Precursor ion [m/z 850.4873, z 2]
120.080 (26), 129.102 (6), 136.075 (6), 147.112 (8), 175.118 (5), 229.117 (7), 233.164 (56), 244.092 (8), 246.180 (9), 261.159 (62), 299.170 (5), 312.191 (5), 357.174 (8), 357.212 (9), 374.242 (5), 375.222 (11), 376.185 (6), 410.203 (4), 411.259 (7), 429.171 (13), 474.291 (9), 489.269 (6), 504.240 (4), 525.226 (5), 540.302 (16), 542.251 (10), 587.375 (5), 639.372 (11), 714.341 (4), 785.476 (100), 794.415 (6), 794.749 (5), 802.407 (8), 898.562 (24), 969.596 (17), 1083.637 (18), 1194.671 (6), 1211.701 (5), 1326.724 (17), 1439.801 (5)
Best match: LFIDQNAIPTLVEVK
Probability correct: 0.99
Alternatives: n/a
PTMs: none
Molecular formula: C79H130N18O23
Theoretical neutral mass: 1698.9556 Da
Precursor mass error: +2.6 ppm
Intensity explained: 93%
Backbone bonds with an ion: 12 of 14
Precursor neutral mass: 1698.960 Da
Order not shown by the fragments: L1-F2, P9-T10
Labelled peaks: 147.11 = y1; 246.18 = y2; 375.22 = y3; 474.29 = y4; 587.38 = y5; 785.48 = y7; 898.56 = y8; 969.60 = y9; 1083.64 = y10; 1211.70 = y11; 1326.72 = y12; 1439.80 = y13; 261.16 = b2; 374.24 = b3; 489.27 = b4; 802.41 = b7; 129.10 = y1-H2O; 357.21 = y3-H2O; 1194.67 = y11-NH3; 714.34 = b6-NH3; 233.16 = a2; 229.12 = int ID; 244.09 = int DQ; 299.17 = int NAI; 312.19 = int IPT; 357.17 = int IDQ; 376.19 = int FID; 411.26 = int PTLV; 429.17 = int DQNA; 504.24 = int FIDQ; 540.30 = int PTLVE; 639.37 = int PTLVEV; 120.08 = F immonium

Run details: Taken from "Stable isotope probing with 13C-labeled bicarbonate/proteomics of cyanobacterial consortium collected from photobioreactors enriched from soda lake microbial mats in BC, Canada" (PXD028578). The sample comes from Phormidium sp. OSCR. Experimental condition: material: cell pellet; treatment: 13C-bicarbonate (2% 13C); setting: stirred photobioreactor, 16:8 h light:dark. Protein digestion was performed with trypsin. Fragmentation: HCD; instrument: Q Exactive.